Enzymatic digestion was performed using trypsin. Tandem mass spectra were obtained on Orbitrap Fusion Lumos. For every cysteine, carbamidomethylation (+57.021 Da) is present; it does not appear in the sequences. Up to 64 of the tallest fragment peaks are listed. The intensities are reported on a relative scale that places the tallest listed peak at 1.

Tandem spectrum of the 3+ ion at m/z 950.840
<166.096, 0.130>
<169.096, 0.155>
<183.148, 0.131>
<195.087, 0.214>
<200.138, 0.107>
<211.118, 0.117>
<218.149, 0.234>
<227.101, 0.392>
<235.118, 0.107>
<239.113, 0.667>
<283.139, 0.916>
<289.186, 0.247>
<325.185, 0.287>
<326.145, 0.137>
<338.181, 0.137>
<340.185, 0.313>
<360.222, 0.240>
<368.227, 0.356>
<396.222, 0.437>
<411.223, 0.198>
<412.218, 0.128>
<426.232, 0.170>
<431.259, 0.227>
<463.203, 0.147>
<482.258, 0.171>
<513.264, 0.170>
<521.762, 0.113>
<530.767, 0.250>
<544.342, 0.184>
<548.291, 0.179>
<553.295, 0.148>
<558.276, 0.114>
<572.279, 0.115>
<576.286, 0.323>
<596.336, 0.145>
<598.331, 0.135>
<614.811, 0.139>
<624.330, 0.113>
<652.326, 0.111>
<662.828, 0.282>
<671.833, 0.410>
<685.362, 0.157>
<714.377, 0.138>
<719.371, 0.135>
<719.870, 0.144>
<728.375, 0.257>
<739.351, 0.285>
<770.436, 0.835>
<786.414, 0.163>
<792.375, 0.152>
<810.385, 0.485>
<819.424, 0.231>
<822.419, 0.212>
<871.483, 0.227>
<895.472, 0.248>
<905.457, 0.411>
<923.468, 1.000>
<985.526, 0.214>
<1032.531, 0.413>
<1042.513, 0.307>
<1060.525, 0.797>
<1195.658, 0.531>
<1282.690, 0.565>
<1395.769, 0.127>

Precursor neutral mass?
From (m/z − 1.00728) × 3 we get 2849.498 Da.

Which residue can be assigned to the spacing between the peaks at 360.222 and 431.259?
gap=71.037; residue=alanine (A); residue mass=71.037

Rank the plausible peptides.
HTSHLYALHPANLISPLNTPELAAAAK [0.99]

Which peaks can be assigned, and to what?
923.468: b8
283.139: internal PAN
770.436: y8
1060.525: b9
239.113: b2
1282.690: y13
1195.658: y12
810.385: b7
396.222: internal PANL
1032.531: b19-NH3^2
905.457: b8-H2O
671.833: b12^2
227.101: internal PE
576.286: b5
340.185: internal PEL
1042.513: b9-H2O
325.185: internal PLN
739.351: b6
662.828: b12-H2O^2
728.375: b13^2
530.767: b9^2
895.472: a8
289.186: y3
360.222: y4
218.149: y2
819.424: b15-H2O^2
431.259: y5
871.483: y9
985.526: y10
411.223: internal PELA
544.342: y6
548.291: a5
482.258: internal PELAA
426.232: internal PLNT
169.096: internal PA
792.375: b7-H2O
553.295: internal PELAAA
463.203: b4
596.336: internal PANLIS
719.870: b13-H2O^2 13C
614.811: b11^2
338.181: internal SHL
326.145: b3
719.371: b13-H2O^2
598.331: y12^2
412.218: internal SPLN
1395.769: y14
211.118: a2
558.276: b5-H2O
521.762: b9-H2O^2
652.326: internal PLNTPE
235.118: internal HP
200.138: y2-H2O

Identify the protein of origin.
Candidate alpha-L-fucosidase Glycoside hydrolase family 95 (Fjoh_3112, A5FF87), residues 616 to 642.